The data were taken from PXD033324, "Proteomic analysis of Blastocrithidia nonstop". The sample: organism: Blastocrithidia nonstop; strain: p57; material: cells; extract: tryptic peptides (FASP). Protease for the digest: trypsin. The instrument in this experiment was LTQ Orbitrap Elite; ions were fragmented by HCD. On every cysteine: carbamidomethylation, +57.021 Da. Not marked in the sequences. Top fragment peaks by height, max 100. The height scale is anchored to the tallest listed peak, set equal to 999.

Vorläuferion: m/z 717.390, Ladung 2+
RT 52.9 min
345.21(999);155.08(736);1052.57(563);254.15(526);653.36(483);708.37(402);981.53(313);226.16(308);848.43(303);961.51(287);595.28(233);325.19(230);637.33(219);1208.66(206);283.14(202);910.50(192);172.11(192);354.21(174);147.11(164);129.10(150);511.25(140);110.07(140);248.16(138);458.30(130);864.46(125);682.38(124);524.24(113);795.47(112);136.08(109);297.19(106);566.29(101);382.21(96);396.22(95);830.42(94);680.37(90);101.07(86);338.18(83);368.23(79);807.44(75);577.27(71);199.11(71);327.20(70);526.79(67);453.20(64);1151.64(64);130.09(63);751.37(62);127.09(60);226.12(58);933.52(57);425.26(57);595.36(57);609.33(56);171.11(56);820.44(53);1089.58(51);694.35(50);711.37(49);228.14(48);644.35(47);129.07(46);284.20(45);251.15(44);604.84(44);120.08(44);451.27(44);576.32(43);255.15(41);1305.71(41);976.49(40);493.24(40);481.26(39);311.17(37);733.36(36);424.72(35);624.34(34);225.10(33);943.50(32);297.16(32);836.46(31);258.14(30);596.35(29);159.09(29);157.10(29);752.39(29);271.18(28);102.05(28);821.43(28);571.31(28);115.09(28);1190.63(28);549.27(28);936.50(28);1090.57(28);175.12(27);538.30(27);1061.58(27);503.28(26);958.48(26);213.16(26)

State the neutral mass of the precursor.
By the relation M = (m/z − 1.00728) × 2, M is 1432.765 Da.

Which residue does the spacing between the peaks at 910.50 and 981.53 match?
A gap of 71.03 fits alanine (A), residue mass 71.04.

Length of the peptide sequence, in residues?
It has 15 residues.

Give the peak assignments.
101.07 → a2
110.07 → imm. H
127.09 → internal PG-28
129.07 → b2
129.10 → y1-18
130.09 → y1-17
147.11 → y1
155.08 → internal PG
157.10 → internal GV
171.11 → internal VA
199.11 → internal PT
225.10 → internal SH
226.12 → b3
228.14 → internal GVA
248.16 → y2
251.15 → internal HI
254.15 → internal PGV
283.14 → b4
325.19 → internal APGV
327.20 → y3-18
338.18 → internal LSH
345.21 → y3
354.21 → a5
382.21 → b5
396.22 → internal PGVAA
451.27 → internal LSHI
458.30 → y4
511.25 → internal PGVAAD
526.79 → y10^2+
576.32 → y11^2+
595.36 → y5
604.84 → y12^2+
644.35 → y13-18^2+
653.36 → y13^2+
680.37 → y14-17^2+
682.38 → y6
795.47 → y7
910.50 → y8
958.48 → b11-18
976.49 → b11
981.53 → y9
1052.57 → y10
1089.58 → b12
1151.64 → y11
1208.66 → y12
1305.71 → y13

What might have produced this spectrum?
GAPGVAADLSHIPTK
Confidence: 99%